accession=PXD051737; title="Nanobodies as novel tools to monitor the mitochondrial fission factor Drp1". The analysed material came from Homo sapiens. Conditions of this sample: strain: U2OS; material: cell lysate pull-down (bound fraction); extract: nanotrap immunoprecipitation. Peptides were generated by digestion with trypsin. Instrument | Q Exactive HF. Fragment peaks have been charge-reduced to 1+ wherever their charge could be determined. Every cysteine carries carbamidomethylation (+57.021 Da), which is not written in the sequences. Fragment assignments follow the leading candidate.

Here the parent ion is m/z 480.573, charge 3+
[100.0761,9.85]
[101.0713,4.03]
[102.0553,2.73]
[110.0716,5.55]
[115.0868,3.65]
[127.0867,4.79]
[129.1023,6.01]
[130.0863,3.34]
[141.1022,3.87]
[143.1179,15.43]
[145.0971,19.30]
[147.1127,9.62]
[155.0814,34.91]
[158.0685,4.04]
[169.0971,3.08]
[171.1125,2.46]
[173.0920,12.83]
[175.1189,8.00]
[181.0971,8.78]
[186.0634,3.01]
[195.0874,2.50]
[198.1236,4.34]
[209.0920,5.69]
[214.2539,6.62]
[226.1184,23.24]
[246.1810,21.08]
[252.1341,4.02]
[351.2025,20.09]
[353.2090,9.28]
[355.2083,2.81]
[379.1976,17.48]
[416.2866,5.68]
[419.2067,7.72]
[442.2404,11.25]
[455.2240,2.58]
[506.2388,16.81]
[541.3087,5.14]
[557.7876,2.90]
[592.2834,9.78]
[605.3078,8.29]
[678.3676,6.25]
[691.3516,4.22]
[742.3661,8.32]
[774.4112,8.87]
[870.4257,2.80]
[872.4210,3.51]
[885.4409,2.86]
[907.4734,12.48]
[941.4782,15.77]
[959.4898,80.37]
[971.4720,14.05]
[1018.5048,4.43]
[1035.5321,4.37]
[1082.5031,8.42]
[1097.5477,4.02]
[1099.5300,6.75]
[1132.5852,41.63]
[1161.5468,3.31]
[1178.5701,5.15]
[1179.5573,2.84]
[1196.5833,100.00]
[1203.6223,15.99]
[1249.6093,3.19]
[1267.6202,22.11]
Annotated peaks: [(1196.5833, "y10"), (1132.5852, "y10-CH4SO"), (155.0814, "b2-H2O"), (226.1184, "b3-H2O"), (1267.6202, "y11"), (145.0971, "a2"), (506.2388, "y4"), (1203.6223, "y11-CH4SO"), (971.4720, "y8"), (173.0920, "b2"), (907.4734, "y8-CH4SO"), (442.2404, "y4-CH4SO"), (592.2834, "int PQTQH"), (1082.5031, "y9-NH3"), (742.3661, "y6"), (605.3078, "y5"), (175.1189, "y1"), (419.2067, "y3"), (1099.5300, "y9"), (678.3676, "y6-CH4SO"), (110.0716, "H immonium"), (1178.5701, "y10-H2O"), (541.3087, "y5-CH4SO"), (1035.5321, "y9-CH4SO"), (691.3516, "int PQTQHV"), (101.0713, "Q immonium"), (141.1022, "int AP-CO"), (1249.6093, "y11-H2O"), (169.0971, "int AP"), (1179.5573, "y10-NH3"), (355.2083, "y3-CH4SO"), (870.4257, "y7"), (455.2240, "int PQTQ")]
Match: ATAPQTQHVSPM[+15.9949]R
Certainty: very high
Other possibilities: -
Modified residues: oxidation on M12
Molecular formula: C59H98N20O20S
Explained intensity: 60%
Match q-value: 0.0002
Precursor neutral mass: 1438.697 Da